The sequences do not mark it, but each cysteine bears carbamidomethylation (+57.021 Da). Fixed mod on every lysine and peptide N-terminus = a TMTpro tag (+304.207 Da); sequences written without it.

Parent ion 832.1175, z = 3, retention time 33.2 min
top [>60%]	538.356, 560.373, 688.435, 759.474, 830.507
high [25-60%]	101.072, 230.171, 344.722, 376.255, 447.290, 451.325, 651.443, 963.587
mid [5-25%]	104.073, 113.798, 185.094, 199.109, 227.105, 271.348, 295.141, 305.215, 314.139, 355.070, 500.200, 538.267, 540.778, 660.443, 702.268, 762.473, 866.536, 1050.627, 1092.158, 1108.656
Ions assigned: y1 +K = 451.33, y2 +S = 538.36, y3 +L = 651.44, y5 +SQ = 866.54, y6 +P = 963.59, y7 +S = 1050.63, b1 +A = 376.26, b2 +A = 447.29, b3 +L = 560.37, b4 +Q = 688.44, b5 +A = 759.47, b6 +A = 830.51, y4-NH3 = 762.47, a4 = 660.44, int. SP = 185.09, int. PE-CO = 199.11, int. PE = 227.11, int. PES = 314.14, int. PESAD = 500.20, Imm-Q = 101.07, intact tag = 305.22
Ranked matches:
- AALQAAPESADDSPSQLSK (confidence 99%)
Modified residues: only the fixed ones
Calculated mass: 2493.3208 Da
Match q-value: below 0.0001
Source protein: Forkhead box protein O3 (Foxo3, Q9WVH4)
Residues: 271-289
Protein's organism: Mus musculus
Order not shown by the fragments: P7-D12, S15-Q16

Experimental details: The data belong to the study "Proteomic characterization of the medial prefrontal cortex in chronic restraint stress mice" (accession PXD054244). Organism of origin: Mus musculus. The sample: material: medial prefrontal cortex. enzyme=trypsin. The instrument used was Orbitrap Fusion Lumos.